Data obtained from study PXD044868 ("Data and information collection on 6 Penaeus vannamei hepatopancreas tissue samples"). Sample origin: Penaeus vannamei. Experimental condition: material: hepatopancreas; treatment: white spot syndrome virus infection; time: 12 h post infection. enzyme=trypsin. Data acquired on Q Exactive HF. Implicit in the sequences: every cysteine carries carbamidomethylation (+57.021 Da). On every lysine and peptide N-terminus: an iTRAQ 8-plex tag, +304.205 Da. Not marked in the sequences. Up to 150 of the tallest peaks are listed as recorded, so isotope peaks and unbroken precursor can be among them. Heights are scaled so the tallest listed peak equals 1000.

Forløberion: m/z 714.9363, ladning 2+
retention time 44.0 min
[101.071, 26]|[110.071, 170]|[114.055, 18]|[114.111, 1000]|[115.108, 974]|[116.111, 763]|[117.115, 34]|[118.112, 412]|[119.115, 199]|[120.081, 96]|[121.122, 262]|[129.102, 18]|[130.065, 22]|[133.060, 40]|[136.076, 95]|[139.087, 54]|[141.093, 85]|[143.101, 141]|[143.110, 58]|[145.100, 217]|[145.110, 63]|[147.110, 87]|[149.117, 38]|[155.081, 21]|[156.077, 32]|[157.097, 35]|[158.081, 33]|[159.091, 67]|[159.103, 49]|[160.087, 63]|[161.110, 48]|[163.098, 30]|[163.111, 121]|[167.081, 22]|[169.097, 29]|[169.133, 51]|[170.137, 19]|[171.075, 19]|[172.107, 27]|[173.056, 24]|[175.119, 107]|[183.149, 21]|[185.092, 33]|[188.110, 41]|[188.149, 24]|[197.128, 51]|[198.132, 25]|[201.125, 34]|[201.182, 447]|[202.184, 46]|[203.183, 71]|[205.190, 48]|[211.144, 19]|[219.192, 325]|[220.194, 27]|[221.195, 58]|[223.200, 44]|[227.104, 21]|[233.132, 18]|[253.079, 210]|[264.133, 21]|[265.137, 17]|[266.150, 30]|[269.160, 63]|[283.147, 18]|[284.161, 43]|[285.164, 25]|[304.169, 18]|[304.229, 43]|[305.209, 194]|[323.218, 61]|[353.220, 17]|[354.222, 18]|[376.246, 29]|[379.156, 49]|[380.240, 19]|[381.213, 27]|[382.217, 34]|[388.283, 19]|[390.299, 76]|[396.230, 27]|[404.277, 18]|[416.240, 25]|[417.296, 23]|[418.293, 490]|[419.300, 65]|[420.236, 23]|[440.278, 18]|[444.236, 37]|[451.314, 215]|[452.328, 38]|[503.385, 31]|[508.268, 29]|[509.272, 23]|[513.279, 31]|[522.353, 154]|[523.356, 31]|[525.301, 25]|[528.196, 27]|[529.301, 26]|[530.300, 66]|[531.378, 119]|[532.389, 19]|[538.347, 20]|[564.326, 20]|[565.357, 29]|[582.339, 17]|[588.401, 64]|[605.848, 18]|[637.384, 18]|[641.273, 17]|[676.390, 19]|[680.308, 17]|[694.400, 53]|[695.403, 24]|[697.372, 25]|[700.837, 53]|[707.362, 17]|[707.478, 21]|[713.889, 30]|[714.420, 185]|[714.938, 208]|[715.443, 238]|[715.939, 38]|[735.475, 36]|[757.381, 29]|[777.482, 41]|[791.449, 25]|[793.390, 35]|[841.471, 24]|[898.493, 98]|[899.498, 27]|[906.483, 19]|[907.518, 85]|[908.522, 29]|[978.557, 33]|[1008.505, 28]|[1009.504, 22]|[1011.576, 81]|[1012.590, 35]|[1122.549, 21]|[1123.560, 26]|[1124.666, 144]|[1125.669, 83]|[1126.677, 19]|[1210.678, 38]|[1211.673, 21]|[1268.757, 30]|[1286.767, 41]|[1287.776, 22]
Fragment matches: tag reporter at 114.111, tag reporter at 115.108, tag reporter at 116.111, tag reporter at 117.115, tag reporter at 118.112, tag reporter at 119.115, tag reporter at 121.122, a1 at 390.299, b1 at 418.293, b1 isotope at 419.300, y1 at 451.314, a2 at 503.385, y2 at 522.353, y2 isotope at 523.356, b2 at 531.378, b3 at 588.401, y3 at 637.384, y4-H2O at 676.390, y4 at 694.400, y4 isotope at 695.403, a4 at 707.478, prec^2 at 714.938, prec^2 isotope at 715.443, prec^2 2nd isotope at 715.939, b4 at 735.475, y5 at 841.471, y6 at 898.493, y6 isotope at 899.498, b6 at 907.518, b6 isotope at 908.522, b7 at 978.557, y7 at 1011.576
Possible peptides:
1. LLGFGDAK [firm, 99%]
Chemical formula: C52[13C]14H109N15[15N]2O17
Calculated mass: 1427.8598 Da
Cleavages seen: 7 of 7
From protein: UPAR/Ly6 domain-containing protein (C7M84_005773, A0A3R7QDZ1)
Location: 56-63
Taxon: Penaeus vannamei
Order not shown by the fragments: none